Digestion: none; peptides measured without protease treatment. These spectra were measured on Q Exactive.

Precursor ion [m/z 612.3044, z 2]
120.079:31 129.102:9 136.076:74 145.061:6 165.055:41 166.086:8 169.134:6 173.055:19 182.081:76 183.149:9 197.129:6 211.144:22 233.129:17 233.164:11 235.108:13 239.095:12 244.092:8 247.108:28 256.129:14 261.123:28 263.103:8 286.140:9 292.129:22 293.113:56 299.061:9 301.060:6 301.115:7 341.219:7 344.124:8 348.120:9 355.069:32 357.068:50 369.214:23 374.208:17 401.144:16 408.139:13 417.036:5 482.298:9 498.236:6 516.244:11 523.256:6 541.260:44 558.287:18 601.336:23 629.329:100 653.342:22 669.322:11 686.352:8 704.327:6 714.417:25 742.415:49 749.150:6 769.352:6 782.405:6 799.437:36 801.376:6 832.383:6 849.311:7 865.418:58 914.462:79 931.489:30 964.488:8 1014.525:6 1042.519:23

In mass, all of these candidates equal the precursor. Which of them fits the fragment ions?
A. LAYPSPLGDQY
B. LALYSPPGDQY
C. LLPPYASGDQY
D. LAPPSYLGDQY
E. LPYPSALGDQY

E
Matches among the b and y ions: 6 for A, 5 for B, 5 for C, 6 for D and 9 for E.

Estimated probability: 98%
Peak annotations: 136.076 imm Y, 145.061 internal-GD-CO, 173.055 internal-GD, 182.081 y1, 183.149 a2, 211.144 b2, 233.129 internal-PY-CO, 244.092 internal-DQ, 256.129 internal-PSA, 261.123 internal-PY, 286.140 internal-LGD, 292.129 y2-H2O, 293.113 y2-NH3, 301.115 internal-GDQ, 369.214 internal-PSAL, 374.208 b3, 408.139 y3-NH3, 516.244 internal-PYPSA, 541.260 internal-PSALGD, 558.287 b5, 601.336 a6, 629.329 b6, 714.417 a7, 742.415 b7, 799.437 b8, 832.383 y8-H2O, 914.462 b9, 1014.525 a10, 1042.519 b10